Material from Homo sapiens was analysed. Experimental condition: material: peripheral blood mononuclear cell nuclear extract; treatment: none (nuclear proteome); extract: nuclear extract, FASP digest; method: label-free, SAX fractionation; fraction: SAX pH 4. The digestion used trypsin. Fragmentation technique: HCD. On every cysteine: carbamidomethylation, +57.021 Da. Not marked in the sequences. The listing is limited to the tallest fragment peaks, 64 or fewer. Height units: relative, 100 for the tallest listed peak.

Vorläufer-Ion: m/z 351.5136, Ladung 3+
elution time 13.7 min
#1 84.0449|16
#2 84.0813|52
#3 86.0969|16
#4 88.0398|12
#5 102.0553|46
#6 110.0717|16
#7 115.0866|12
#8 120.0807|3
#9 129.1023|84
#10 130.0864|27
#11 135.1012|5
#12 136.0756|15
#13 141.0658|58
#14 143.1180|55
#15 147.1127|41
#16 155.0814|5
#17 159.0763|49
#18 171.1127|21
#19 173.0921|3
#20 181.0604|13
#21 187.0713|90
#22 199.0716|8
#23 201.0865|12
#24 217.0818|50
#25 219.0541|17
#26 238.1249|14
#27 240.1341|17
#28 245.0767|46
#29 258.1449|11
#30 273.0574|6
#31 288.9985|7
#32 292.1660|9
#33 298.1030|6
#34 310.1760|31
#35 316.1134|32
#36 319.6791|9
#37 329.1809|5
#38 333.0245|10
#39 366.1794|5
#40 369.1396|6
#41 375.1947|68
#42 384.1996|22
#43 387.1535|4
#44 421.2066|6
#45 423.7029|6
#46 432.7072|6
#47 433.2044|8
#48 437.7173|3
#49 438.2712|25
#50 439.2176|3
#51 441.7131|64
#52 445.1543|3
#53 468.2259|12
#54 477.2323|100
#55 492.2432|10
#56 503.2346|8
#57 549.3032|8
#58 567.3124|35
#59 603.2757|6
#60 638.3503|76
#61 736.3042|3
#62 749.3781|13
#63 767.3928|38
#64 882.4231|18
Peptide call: VADEAEKYK
Match confidence: almost certain, 99%
Cleavages seen: 8 of 8 | Source protein: Ficolin-1 (FCN1, O00602) | Protein's organism: Homo sapiens | Precursor neutral mass: 1051.519 Da | Order not fixed by the main ion series: none
Marked peaks:
mz,ion
84.04,Imm-E-H2O
84.08,Imm-K-NH3
88.04,Imm-D
102.06,Imm-E
129.10,y1-H2O
130.09,y1-NH3
136.08,Imm-Y
143.12,a2
147.11,y1
159.08,internal AD-CO
171.11,b2
173.09,internal EA-CO
187.07,internal AD
201.09,internal EA
217.08,internal DE-CO
245.08,internal DE
258.14,a3
292.17,y2-H2O
298.10,internal ADE-H2O
310.18,y2
316.11,internal ADE
319.68,y5++
329.18,internal AEK
375.19,y6-H2O++
384.20,y6++
387.15,internal ADEA
421.21,internal EKY
432.71,y7-H2O++
433.20,y7-NH3++
438.27,y3
441.71,y7++
445.15,internal DEAE
468.23,y8-H2O++
477.23,y8++
492.24,internal AEKY
549.30,y4-H2O
567.31,y4
638.35,y5
749.38,y6-H2O
767.39,y6
882.42,y7